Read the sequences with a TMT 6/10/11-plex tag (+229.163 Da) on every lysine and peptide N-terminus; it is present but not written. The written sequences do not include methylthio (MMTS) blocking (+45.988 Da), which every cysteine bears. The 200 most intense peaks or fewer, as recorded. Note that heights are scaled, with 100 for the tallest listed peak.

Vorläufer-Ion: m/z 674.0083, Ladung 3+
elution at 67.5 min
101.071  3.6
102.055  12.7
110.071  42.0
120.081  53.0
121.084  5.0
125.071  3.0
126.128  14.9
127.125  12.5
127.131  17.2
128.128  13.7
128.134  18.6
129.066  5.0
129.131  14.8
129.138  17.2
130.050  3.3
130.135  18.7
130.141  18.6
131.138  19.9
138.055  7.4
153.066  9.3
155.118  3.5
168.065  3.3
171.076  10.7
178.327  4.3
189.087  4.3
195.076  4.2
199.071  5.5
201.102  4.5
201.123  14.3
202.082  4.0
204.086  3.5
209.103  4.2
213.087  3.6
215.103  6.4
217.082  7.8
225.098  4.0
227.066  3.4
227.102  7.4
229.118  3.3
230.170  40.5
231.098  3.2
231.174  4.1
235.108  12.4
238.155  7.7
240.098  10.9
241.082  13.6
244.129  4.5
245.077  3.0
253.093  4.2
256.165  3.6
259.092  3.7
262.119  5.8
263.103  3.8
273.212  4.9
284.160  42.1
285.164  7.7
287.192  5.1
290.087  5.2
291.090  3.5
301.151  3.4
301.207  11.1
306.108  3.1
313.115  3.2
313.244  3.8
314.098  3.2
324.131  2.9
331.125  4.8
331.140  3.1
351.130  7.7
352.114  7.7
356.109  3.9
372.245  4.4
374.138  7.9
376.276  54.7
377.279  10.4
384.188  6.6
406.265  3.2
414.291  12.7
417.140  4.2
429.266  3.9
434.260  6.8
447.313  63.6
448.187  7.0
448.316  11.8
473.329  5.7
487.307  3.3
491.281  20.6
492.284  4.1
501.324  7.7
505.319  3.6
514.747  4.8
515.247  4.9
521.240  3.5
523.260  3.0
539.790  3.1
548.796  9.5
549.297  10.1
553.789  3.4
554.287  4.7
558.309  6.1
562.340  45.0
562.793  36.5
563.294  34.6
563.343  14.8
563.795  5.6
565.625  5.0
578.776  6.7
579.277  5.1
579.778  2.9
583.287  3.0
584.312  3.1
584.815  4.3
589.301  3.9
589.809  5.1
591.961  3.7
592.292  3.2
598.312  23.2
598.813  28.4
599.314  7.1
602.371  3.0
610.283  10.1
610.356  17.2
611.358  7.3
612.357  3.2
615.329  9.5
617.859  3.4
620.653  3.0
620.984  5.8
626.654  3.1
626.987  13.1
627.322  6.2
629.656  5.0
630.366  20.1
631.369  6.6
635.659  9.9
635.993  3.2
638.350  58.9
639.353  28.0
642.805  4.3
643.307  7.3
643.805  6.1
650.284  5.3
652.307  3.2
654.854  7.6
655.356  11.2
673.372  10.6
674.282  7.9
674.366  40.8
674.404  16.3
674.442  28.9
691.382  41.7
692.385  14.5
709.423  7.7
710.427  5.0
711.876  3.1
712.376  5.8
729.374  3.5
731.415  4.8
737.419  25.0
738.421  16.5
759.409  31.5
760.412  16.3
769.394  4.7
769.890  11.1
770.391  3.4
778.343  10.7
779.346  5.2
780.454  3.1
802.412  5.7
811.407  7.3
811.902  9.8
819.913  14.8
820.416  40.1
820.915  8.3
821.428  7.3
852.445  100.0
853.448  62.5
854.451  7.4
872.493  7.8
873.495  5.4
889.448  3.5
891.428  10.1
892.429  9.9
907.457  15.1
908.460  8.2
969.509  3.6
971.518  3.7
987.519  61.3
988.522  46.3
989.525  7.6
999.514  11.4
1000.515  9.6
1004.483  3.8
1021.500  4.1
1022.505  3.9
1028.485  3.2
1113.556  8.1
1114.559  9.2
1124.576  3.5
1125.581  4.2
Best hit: GFGFVDFNSEEDAK
Estimated confidence: 0.99
Modifications: only the fixed ones
Molecular formula: C86[13C]8H136N18[15N]2O29
Bond coverage: 12 of 13
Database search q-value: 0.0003
From protein: Nucleolin (Ncl, P09405)
Taxon: Mus musculus
Annotation: 852.445 (b6); 447.313 (y2); 853.448 (b6+i); 638.350 (b4); 376.276 (y1); 120.081 (imm F); 562.340 (y3); 691.382 (y4); 230.170 (intact tag); 639.353 (b4+i); 737.419 (b5); 491.281 (b3); 131.138 (reporter ion); 130.135 (reporter ion); 128.134 (reporter ion); 130.141 (reporter ion); 127.131 (reporter ion); 129.138 (reporter ion); 610.356 (a4); 738.421 (b5+i); 907.457 (y6); 126.128 (reporter ion); 129.131 (reporter ion); 563.343 (y3+i); 692.385 (y4+i); 128.128 (reporter ion); 102.055 (imm E); 127.125 (reporter ion); 448.316 (y2+i); 999.514 (b7); 673.372 (y4-H2O); 377.279 (y1+i); 1000.515 (b7+i); 1114.559 (b8+i); 908.460 (y6+i); 1113.556 (b8); 709.423 (a5); 854.451 (b6+2i); 611.358 (a4+i); 434.260 (b2); 802.412 (y5-H2O); 287.192 (b1); 121.084 (imm F+i); 710.427 (a5+i); 331.125 (internal-NSE); 492.284 (b3+i); 1021.500 (y7); 231.174 (intact tag+i); 1022.505 (y7+i); 1004.483 (y7-NH3); 971.518 (a7); 889.448 (y6-H2O); 612.357 (a4+2i); 313.115 (internal-NSE-H2O); 406.265 (a2)

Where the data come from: The biological material was derived from Mus musculus. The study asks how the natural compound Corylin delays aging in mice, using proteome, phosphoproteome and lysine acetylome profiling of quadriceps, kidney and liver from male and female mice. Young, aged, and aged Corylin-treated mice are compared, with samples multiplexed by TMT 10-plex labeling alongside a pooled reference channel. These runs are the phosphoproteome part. Digestion enzyme: trypsin. Tandem mass spectra were obtained on Orbitrap Fusion Lumos.